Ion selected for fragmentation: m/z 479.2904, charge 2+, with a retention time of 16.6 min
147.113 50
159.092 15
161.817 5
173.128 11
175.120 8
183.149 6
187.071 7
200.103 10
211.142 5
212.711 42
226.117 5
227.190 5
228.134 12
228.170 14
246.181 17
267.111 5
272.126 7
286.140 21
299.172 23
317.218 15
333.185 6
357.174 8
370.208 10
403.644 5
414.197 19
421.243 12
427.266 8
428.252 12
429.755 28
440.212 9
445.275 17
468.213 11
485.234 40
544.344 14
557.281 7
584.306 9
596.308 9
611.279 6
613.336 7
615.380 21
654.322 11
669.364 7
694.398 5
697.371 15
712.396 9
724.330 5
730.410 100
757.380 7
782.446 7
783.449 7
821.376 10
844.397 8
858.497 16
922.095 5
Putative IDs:
1) VKDAVQAVK: 99%
Mods: none; Precursor error: +0.8 ppm; Matched intensity: 58%; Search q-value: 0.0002; From protein: Protein odr-4 homolog (ODR4, Q5SWX8); Location: 298-306; Protein's organism: Homo sapiens; Measured neutral mass: 956.566 Da; Order not fixed by the main ion series: none
Assigned peaks: y1 = 147.113, y2 = 246.181, y3 = 317.218, y4 = 445.275, y5 = 544.344, y6 = 615.380, y7 = 730.410, y8 = 858.497, y8++ = 429.755, b2 = 228.170, b7 = 712.396, y4-H2O = 427.266, y4-NH3 = 428.252, y8-NH3++ = 421.243, b2-NH3 = 211.142, int. DA = 187.071, int. QA = 200.103, int. VQ = 228.134, int. DAV = 286.140, int. AVQ = 299.172, int. AVQA = 370.208, int. DAVQ = 414.197

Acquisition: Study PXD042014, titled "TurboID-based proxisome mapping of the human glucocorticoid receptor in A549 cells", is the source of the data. Biological source: Homo sapiens. Conditions of this sample: strain: A549; material: cells; extract: streptavidin pull-down of biotinylated proteins. Digested with trypsin. The measurements used Q Exactive HF as the mass spectrometer and HCD for fragmentation.